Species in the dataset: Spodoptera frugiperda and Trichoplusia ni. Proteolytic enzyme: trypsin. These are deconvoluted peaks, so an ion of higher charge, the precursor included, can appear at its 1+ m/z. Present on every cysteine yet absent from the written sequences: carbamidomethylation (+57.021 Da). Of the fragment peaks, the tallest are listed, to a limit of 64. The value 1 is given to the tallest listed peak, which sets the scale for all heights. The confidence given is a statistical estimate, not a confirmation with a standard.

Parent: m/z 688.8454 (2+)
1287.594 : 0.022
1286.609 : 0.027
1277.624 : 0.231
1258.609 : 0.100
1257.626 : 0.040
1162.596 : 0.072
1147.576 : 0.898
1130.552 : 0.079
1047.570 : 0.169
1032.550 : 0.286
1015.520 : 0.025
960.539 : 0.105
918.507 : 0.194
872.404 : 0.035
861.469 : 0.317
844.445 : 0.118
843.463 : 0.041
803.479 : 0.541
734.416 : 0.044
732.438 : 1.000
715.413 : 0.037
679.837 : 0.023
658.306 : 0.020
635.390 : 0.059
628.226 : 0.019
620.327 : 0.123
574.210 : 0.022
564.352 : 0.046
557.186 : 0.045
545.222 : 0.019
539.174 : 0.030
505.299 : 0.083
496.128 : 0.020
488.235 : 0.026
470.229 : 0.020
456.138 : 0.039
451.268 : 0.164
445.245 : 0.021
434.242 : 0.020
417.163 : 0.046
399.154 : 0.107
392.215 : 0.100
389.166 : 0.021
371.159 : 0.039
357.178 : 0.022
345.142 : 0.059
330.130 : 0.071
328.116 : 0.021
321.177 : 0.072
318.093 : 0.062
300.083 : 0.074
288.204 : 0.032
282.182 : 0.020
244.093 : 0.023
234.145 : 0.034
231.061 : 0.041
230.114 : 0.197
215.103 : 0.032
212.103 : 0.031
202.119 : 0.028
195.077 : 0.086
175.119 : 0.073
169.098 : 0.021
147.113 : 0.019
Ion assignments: y1 175.12 | y2 288.20 | y3 451.27 | y4 564.35 | y5 635.39 | y6 732.44 | y7 803.48 | y8 918.51 | y9 1032.55 | y10 1147.58 | b2 230.11 | b3 345.14 | b5 574.21 | y3-NH3 434.24 | y6-NH3 715.41 | y9-NH3 1015.52 | y10-NH3 1130.55 | y11-H2O 1257.63 | y11-NH3 1258.61 | b2-H2O 212.10 | b3-NH3 328.12 | b5-NH3 557.19 | b6-NH3 628.23 | a2 202.12 | precursor-H2O++ 679.84 | internal AP 169.10 | internal QD 244.09 | internal PAI 282.18 | internal PAIY 445.25
Candidate peptides:
- TQDNDAPAIYIR, almost certain
Modifications: none; Chemical formula: C59H93N17O21; Share of listed intensity explained: 63%; Bonds covered: 10 of 11